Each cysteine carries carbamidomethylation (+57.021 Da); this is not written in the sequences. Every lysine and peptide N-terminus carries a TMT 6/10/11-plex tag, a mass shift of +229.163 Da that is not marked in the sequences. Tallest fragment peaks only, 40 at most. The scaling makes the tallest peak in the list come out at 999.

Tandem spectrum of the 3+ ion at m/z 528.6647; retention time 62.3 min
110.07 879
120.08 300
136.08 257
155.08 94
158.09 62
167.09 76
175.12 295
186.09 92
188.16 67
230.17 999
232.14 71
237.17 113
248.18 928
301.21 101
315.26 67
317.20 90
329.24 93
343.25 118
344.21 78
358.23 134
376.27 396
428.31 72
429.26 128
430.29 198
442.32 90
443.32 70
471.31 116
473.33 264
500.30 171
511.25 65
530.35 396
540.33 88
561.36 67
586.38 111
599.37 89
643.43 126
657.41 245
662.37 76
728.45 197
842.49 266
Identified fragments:
230.17 whole tag
376.27 y1
530.35 y3
842.49 b7
473.33 y2
657.41 b5
728.45 b6
643.43 y4
343.25 b1
237.17 y2++
586.38 b4
442.32 b2
315.26 a1
Match: IVSGAANVIGPK, near certain
Modifications: only the fixed ones
Theoretical neutral mass: 1582.9812 Da
Intensity explained: 42%
Cleavages seen: 10 of 11
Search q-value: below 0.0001
Protein's organism: Mus musculus
Neutral mass: 1582.972 Da
Order not fixed by the main ion series: S3-G4

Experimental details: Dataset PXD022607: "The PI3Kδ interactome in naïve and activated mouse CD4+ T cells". Taxonomy: Mus musculus. Sample details: material: CD4+ T cell blasts; extract: streptavidin affinity purification; mixed: p110δ-AviTag vs control pull-down, unstimulated vs TCR-stimulated. Proteins were proteolysed with trypsin. Instrument = Q Exactive Plus; fragmentation = HCD.